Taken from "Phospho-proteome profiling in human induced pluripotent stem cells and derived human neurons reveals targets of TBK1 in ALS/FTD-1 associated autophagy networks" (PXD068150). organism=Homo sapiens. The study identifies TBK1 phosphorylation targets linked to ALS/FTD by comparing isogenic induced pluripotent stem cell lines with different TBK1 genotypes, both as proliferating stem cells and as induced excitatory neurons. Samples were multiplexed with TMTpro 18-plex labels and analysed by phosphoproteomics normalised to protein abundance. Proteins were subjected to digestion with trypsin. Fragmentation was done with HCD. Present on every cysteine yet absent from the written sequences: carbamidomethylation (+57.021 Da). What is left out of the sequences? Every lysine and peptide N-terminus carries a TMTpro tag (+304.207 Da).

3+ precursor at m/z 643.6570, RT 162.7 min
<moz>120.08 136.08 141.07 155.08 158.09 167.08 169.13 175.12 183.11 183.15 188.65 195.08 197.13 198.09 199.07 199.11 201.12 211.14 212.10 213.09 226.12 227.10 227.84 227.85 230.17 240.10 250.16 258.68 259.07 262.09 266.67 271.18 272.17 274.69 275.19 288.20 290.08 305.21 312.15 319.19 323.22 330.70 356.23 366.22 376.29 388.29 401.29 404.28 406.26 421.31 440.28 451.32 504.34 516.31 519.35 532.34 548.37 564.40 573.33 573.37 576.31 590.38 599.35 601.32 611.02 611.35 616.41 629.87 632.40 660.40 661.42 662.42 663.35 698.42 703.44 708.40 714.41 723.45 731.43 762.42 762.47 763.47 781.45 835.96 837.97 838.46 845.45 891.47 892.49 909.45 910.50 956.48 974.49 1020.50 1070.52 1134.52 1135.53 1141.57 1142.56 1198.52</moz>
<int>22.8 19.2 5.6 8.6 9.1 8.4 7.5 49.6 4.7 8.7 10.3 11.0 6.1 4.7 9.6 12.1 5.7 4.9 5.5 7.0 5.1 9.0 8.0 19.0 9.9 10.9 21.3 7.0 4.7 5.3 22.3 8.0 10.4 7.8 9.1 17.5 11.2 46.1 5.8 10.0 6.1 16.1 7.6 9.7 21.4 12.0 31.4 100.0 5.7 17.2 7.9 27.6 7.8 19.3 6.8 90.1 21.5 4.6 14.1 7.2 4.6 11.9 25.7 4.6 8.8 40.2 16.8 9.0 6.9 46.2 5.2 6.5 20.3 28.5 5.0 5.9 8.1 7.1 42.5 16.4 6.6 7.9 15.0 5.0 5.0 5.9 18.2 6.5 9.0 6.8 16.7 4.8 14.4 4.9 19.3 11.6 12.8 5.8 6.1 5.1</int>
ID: VQQACEM(+15.99)VM(+15.99)DILR (99%)
Modified residues: oxidation on M7 and oxidation on M9 | Formula: C73[13C]7H138N20[15N]2O26S3 | Theoretical neutral mass: 1927.9490 Da | Share of listed intensity explained: 48% | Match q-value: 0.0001 | Source protein: Far upstream element-binding protein 2 (KHSRP, Q92945) | Location: 292-304 | Protein's organism: Homo sapiens | Measured neutral mass: 1927.949 Da
Explained peaks: {"158.09": "y1-NH3", "175.12": "y1", "271.18": "y2-NH3", "288.20": "y2", "305.21": "tag ion", "376.29": "a1", "401.29": "y3", "404.28": "b1", "504.34": "a2", "516.31": "y4", "532.34": "b2", "599.35": "y5-CH4SO", "632.40": "a3", "660.40": "b3", "663.35": "y5", "698.42": "y6-CH4SO", "703.44": "a4", "714.41": "b4-NH3", "731.43": "b4", "762.42": "y6", "845.45": "y7-CH4SO", "891.47": "b5", "909.45": "y7", "974.49": "y8-CH4SO", "1020.50": "b6", "1134.52": "y9-CH4SO", "1135.53": "y9-CH4SO 13C", "1198.52": "y9"}